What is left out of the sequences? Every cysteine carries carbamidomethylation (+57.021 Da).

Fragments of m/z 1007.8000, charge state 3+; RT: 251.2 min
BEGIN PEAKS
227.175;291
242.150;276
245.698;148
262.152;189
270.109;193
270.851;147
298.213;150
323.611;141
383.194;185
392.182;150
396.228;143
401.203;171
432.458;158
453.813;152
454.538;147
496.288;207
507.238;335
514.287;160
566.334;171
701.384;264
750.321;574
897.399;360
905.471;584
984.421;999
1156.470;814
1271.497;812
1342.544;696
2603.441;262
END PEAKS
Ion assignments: 262.152 y2 +SR, 507.238 y4 +MN, 750.321 y6 +NE, 897.399 y7 +F, 984.421 y8 +S, 1156.470 y10 +GD, 1271.497 y11 +D, 1342.544 y12 +A, 227.175 b2 +LL, 298.213 b3 +A, 514.287 b5 +SE, 905.471 b8 +IYD, 242.150 internal-LQ, 392.182 internal-IYD, 401.203 internal-LASE
Match: LLASEIYDILQSSNMADGDSFNEMNSR selected as M+1
Reliability: probable, 90%
Competing matches: n/a
Modified residues: none | Chemical formula: C126H198N34O48S2 | Bonds covered: 12 of 26 | Protein: Armadillo repeat-containing protein 1 (ARMC1, Q9NVT9) | Neutral mass: 3020.378 Da (M+1 peak) | Residues the ladder does not order: S4-E5, I6-D8, I9-M15, G18-D19, N22-E23, M24-N25, S26-R27

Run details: Taxonomy: Homo sapiens. Protease used: trypsin. Fragmentation technique: HCD.